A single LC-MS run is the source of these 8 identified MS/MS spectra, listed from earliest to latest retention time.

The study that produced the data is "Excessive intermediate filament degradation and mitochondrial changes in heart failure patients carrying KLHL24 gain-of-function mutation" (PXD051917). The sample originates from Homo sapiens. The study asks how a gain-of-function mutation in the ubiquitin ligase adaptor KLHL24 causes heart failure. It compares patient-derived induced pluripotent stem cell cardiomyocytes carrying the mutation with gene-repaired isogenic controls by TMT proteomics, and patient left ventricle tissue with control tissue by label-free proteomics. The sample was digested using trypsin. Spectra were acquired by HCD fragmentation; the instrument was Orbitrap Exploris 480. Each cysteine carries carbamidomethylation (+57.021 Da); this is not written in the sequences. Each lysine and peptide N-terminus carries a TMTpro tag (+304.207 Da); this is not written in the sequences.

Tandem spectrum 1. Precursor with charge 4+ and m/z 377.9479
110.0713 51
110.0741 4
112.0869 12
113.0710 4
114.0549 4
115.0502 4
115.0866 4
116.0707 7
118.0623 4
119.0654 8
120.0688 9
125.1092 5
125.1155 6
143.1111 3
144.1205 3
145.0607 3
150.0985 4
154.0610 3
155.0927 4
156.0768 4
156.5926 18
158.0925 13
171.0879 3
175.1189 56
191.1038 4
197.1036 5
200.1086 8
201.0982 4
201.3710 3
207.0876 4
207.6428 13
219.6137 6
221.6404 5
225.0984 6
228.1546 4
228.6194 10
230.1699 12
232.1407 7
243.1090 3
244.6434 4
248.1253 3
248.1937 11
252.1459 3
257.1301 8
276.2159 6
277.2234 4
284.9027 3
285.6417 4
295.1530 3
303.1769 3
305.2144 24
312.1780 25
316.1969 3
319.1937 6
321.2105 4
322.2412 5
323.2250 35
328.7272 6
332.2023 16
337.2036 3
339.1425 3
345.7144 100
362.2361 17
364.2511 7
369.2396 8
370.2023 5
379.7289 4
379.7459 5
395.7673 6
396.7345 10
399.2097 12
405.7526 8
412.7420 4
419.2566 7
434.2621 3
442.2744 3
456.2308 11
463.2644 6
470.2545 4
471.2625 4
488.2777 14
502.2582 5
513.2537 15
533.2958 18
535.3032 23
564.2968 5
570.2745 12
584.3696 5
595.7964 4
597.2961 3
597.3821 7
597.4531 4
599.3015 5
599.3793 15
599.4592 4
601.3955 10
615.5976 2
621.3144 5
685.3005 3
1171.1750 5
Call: EDGHRPNSHR (confidence 0.90)
Peak labels: 110.07 immonium H, 112.09 immonium R-NH3, 156.59 y2^2, 158.09 y1-NH3, 175.12 y1, 191.10 y3-H2O^2, 200.11 y3^2, 248.13 y4-H2O^2, 257.13 y4^2, 295.15 y2-NH3, 305.21 cleaved tag, 312.18 y2, 339.14 int. NSH, 399.21 y3, 513.25 y4, 599.30 b8^2

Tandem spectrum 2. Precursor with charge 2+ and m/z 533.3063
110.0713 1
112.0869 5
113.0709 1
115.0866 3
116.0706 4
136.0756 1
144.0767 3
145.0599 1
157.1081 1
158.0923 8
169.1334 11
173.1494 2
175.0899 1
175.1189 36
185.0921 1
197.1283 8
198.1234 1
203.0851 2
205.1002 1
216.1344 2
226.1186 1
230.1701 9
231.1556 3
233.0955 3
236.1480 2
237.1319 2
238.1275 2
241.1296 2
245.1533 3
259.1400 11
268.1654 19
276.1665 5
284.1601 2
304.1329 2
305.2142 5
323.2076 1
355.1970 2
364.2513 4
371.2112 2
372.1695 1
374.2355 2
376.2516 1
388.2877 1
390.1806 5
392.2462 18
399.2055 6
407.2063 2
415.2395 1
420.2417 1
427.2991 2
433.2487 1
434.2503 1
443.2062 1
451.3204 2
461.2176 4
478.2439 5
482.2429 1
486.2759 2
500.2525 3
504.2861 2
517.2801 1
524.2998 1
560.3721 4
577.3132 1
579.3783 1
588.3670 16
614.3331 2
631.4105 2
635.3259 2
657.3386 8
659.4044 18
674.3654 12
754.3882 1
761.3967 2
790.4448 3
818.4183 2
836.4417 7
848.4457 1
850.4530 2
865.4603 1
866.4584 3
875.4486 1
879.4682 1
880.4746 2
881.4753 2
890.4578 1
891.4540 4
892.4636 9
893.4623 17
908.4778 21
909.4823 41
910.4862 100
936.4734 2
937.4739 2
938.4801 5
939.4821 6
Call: SPVAMTR (confidence 0.99)
Peak labels: 112.09 immonium R-NH3, 157.11 y1-H2O, 158.09 y1-NH3, 175.12 y1, 259.14 y2-NH3, 268.17 int. PVA, 276.17 y2, 304.13 int. AMT, 305.21 cleaved tag, 364.25 a1, 390.18 y3-NH3, 392.25 b1, 399.21 int. PVAM, 407.21 y3, 461.22 y4-NH3, 478.24 y4, 500.25 int. PVAMT, 524.30 precursor-H2O^2, 560.37 a3, 577.31 y5, 588.37 b3, 631.41 a4, 657.34 y6-NH3, 659.40 b4, 674.37 y6, 790.44 b5

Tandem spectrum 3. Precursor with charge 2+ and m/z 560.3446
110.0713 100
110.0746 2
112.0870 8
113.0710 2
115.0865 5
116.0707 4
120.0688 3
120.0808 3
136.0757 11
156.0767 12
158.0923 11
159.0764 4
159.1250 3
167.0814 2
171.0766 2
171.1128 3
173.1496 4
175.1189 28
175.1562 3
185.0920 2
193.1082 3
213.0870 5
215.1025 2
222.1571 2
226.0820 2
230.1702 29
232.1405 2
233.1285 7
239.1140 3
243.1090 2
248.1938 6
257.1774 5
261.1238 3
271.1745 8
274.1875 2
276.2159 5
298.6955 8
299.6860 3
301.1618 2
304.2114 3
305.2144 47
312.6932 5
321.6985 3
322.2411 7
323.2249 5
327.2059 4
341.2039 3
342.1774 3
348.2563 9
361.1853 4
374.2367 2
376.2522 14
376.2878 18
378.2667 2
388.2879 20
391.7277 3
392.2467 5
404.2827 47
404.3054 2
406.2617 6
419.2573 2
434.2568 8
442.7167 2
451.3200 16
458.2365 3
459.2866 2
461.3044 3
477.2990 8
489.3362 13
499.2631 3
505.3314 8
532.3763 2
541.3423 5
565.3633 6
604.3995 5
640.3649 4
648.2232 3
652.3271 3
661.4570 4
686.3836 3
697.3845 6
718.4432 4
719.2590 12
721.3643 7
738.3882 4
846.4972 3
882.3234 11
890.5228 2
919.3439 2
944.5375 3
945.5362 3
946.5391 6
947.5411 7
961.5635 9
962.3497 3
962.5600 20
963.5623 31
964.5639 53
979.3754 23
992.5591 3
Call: SIVNQVR (confidence 0.90)
Peak labels: 112.09 immonium R-NH3, 158.09 y1-NH3, 175.12 y1, 274.19 y2, 305.21 cleaved tag, 392.25 b1, 499.26 y4-NH3, 505.33 b2, 604.40 b3, 718.44 b4, 846.50 b5

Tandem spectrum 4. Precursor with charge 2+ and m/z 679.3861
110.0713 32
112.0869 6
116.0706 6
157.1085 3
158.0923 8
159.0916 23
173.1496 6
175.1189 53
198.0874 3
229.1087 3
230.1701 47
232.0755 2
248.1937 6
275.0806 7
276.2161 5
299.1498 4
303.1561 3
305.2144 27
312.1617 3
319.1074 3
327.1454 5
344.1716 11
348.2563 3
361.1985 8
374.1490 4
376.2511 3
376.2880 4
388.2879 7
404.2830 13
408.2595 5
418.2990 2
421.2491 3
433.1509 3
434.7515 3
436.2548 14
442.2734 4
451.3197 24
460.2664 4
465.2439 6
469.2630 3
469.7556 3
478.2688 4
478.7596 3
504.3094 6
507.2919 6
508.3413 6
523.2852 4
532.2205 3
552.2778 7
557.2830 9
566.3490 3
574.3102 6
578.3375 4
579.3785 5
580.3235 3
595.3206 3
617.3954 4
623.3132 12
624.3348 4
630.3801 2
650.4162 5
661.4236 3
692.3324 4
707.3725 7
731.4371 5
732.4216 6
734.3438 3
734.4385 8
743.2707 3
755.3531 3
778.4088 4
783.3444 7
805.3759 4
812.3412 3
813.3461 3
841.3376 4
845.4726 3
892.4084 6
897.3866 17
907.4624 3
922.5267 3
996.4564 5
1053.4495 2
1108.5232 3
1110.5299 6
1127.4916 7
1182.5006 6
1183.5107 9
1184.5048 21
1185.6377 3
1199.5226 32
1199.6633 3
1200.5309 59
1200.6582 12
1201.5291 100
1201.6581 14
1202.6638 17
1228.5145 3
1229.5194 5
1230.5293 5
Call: MSTPADK (confidence 0.90)
Peak labels: 305.21 cleaved tag, 408.26 a1, 436.25 b1, 451.32 y1, 523.29 b2, 566.35 y2, 624.33 b3, 734.44 y4, 907.46 b6, 922.53 y6

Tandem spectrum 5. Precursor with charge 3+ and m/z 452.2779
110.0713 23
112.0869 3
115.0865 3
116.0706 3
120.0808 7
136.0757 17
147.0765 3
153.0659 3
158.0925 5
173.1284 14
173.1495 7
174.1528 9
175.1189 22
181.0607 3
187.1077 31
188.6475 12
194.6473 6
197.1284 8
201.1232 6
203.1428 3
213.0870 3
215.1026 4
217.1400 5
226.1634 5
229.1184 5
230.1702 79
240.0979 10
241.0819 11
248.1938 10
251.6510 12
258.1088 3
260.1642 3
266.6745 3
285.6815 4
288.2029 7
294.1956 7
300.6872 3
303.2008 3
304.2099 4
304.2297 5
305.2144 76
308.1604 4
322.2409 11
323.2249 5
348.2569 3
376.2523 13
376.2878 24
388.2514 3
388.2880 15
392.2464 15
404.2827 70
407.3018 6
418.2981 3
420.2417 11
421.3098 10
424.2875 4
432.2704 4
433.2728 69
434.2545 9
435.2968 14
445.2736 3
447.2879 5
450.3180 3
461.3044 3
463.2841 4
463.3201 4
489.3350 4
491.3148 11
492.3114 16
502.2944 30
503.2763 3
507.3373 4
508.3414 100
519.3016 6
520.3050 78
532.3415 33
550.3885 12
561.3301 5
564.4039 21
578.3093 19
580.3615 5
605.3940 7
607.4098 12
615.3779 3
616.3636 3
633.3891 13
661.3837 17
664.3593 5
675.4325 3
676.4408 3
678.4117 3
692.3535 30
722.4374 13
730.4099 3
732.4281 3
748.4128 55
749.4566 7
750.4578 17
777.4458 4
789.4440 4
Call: QSIDVGK (confidence 0.99)
Peak labels: 226.16 y1^2, 304.21 y3^2, 305.21 cleaved tag, 433.27 b1, 491.31 y2-NH3, 492.31 a2, 502.29 b2-H2O, 503.28 b2-NH3, 508.34 y2, 520.31 b2, 605.39 a3, 607.41 y3, 615.38 b3-H2O, 616.36 b3-NH3, 633.39 b3, 722.44 y4, 730.41 b4-H2O, 748.41 b4

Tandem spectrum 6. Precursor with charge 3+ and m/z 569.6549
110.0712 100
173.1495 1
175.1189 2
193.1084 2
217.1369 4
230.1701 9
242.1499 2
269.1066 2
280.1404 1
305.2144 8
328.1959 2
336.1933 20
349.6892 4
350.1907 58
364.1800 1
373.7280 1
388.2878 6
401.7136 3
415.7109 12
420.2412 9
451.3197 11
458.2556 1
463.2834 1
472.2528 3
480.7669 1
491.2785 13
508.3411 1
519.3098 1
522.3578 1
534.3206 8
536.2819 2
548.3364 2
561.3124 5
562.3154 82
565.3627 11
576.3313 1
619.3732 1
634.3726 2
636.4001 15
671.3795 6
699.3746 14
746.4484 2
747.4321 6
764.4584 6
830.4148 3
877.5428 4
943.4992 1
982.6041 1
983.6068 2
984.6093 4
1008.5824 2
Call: DAAHMLQANK (confidence 0.99)
Peak labels: 110.07 immonium H, 242.15 int. LQ, 269.11 int. HM, 280.14 int. AAH, 305.21 cleaved tag, 350.19 b4^2, 415.71 b5^2, 420.24 b1, 451.32 y1, 463.28 a2, 472.25 b6^2, 491.28 b2, 534.32 a3, 536.28 b7^2, 548.34 y2-NH3, 562.32 b3, 565.36 y2, 619.37 y3-NH3, 636.40 y3, 671.38 a4, 699.37 b4, 746.45 y4-H2O, 747.43 y4-NH3, 764.46 y4, 830.41 b5, 877.54 y5, 943.50 b6, 1008.58 y6

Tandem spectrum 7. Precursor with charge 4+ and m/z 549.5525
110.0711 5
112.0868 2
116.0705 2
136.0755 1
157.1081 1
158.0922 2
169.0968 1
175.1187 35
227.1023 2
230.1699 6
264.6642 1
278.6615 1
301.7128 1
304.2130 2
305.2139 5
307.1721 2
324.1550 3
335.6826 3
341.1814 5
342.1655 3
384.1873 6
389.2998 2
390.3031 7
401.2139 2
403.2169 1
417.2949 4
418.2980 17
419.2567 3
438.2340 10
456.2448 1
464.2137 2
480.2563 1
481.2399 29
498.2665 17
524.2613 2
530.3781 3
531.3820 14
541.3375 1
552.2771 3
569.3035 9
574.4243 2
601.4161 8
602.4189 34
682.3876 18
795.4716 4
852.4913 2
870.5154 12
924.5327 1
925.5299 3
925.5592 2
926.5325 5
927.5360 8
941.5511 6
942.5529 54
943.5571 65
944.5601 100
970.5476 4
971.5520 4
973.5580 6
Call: NHGGYVDVMPVDKR (confidence 0.90)
Peak labels: 110.07 immonium H, 112.09 immonium R-NH3, 136.08 immonium Y, 157.11 y1-H2O, 158.09 y1-NH3, 175.12 y1, 278.66 b2^2, 304.21 y2^2, 305.21 cleaved tag, 307.17 b3^2, 335.68 b4^2, 419.26 b1, 524.26 b7^2

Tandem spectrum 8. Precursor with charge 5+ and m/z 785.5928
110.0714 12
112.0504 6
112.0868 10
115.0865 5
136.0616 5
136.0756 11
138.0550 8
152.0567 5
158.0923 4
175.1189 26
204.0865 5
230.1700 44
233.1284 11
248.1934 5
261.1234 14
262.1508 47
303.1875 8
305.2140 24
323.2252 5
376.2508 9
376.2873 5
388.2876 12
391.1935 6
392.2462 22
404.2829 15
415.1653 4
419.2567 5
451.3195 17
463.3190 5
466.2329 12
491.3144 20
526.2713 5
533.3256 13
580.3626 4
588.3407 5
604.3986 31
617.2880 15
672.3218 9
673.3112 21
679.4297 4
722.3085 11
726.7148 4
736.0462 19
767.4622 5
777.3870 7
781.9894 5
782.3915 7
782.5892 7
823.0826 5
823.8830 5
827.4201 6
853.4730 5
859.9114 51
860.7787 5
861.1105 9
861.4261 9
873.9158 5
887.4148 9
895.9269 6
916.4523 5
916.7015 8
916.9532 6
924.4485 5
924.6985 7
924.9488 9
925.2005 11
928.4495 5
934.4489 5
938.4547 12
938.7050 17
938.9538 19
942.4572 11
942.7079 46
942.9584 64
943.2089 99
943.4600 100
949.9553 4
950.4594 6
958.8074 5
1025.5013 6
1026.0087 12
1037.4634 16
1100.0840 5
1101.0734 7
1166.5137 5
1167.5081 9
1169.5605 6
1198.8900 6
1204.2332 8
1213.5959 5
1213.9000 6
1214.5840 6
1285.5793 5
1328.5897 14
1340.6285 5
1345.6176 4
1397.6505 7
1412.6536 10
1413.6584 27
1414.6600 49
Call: GSRPMSMYETGSGQKPYLPMGEASRPEESR (confidence 0.90)
Peak labels: 112.09 immonium R-NH3, 136.08 immonium Y, 158.09 y1-NH3, 175.12 y1, 262.15 y2, 303.19 b3^2, 305.21 cleaved tag, 391.19 y3, 415.17 int. PMGE, 466.23 y8^2, 526.27 b7^2, 588.34 b3-NH3, 617.29 y5, 672.32 b9^2, 673.31 y12^2, 736.05 b15^3, 781.99 precursor-H2O^5, 827.42 y20^3, 859.91 y15^2, 861.11 y21^3, 887.41 b14^2, 1328.59 y12-NH3, 1345.62 y12